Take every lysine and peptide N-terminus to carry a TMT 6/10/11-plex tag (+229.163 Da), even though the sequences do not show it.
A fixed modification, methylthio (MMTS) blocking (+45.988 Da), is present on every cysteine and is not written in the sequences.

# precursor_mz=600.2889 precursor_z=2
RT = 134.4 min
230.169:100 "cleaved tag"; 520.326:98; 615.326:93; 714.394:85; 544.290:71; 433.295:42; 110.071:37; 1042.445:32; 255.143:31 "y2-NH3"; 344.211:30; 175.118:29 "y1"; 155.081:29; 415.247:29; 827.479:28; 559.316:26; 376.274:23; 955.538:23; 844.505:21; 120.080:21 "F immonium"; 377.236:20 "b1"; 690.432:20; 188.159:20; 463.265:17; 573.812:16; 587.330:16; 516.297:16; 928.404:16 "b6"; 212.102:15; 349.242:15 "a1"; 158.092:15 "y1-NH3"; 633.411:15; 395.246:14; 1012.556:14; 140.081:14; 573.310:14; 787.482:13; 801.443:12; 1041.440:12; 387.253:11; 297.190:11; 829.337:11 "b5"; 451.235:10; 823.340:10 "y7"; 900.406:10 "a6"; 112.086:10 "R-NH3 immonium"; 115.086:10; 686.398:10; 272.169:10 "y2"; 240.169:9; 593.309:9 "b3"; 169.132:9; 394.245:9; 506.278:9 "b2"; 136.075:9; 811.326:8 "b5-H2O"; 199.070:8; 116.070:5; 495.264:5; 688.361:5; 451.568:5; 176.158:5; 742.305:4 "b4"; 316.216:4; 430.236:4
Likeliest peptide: FESCSVPR
ID confidence: confident
Not ruled out: nothing close
Mods: only the fixed ones
Formula: C48[13C]4H83N12[15N]O15S2
Monoisotopic mass: 1198.5678 Da
Precursor error: -3.8 ppm
Cleavages seen: 7 of 7
Order not fixed by the main ion series: none

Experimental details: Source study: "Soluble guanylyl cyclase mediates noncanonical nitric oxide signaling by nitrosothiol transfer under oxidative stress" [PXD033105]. The study covers Mus musculus and Rattus norvegicus. Protease used: trypsin. Data acquired on Q Exactive HF.